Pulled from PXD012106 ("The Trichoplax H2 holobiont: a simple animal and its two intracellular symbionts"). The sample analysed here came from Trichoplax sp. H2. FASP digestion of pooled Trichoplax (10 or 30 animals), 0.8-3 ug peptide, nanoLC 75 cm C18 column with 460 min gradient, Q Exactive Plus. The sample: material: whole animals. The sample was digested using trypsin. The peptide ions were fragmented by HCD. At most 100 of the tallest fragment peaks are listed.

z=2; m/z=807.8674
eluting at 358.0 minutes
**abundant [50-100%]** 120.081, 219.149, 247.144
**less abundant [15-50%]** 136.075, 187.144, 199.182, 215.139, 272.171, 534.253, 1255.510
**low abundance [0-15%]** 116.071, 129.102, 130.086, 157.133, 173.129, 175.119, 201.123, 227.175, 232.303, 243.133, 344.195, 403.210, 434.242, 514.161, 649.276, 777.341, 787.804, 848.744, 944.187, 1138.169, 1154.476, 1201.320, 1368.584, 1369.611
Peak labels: imm. F = 120.081; b2 = 247.144; a2 = 219.149; y2 = 272.171; y10 = 1255.510; int(IT-CO) = 187.144; y4 = 534.253; int(IT) = 215.139; y1 = 175.119; y11 = 1368.584; y5 = 649.276; y3 = 403.210; y6 = 777.341; y9 = 1154.476
Putative peptide: VFITDDFQDMMPR
Probability: 99%
Modified residues: none
Mass error: -1.0 ppm
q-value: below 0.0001
Residues whose order the peaks leave open: V1-F2, D5-F7